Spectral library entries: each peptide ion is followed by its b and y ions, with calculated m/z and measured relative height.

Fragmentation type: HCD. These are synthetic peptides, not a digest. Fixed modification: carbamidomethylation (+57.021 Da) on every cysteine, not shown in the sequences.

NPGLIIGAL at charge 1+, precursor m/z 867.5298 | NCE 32
  212.103; 0.36 b_2
  269.124; 0.58 b_3
  382.208; 1.00 b_4
  486.329; 0.10 y_5
  495.293; 0.96 b_5
  608.377; 0.23 b_6
  665.398; 0.09 b_7
  736.435; 0.11 b_8
  753.487; 0.21 y_8

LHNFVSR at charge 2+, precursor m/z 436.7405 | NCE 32
  175.119; 0.16 y_1
  251.150; 0.40 b_2
  262.151; 0.04 y_2
  365.193; 0.04 b_3
  380.198; 0.51 y_6^2
  508.288; 0.24 y_4
  622.331; 1.00 y_5
  759.390; 0.09 y_6

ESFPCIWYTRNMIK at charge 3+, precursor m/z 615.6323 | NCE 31
  147.113; 0.10 y_1
  217.082; 0.07 b_2
  260.197; 0.04 y_2
  463.250; 0.05 y_7^2
  556.289; 0.14 y_8^2
  612.832; 0.11 y_9^2
  661.381; 0.02 y_5
  692.847; 0.26 y_10^2
  741.373; 1.00 y_11^2
  762.429; 0.05 y_6
  814.907; 0.10 y_12^2
  858.423; 0.03 y_13^2
  925.492; 0.08 y_7
  1111.572; 0.11 y_8
  1224.656; 0.05 y_9
  1384.686; 0.02 y_10

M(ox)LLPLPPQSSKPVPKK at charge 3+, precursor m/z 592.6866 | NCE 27
  147.113; 0.02 y_1
  261.127; 0.31 b_2
  372.261; 0.04 y_3
  374.211; 0.39 b_3
  548.330; 0.02 y_10^2
  568.382; 0.02 y_5
  596.856; 1.00 y_11^2
  653.398; 0.03 y_12^2
  701.924; 0.72 y_13^2
  758.466; 0.21 y_14^2
  1095.652; 0.03 y_10
  1192.705; 0.04 y_11

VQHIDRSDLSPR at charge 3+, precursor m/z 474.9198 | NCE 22
  228.134; 0.18 b_2
  365.193; 0.06 b_3
  375.206; 0.01 b_6^2
  415.728; 0.03 y_7^2
  472.288; 0.05 y_4
  473.241; 0.09 y_8^2
  476.236; 0.05 b_8^2
  478.277; 0.01 b_4
  529.783; 0.21 y_9^2
  576.294; 0.01 b_10^2
  598.313; 1.00 y_10^2
  662.342; 0.06 y_11^2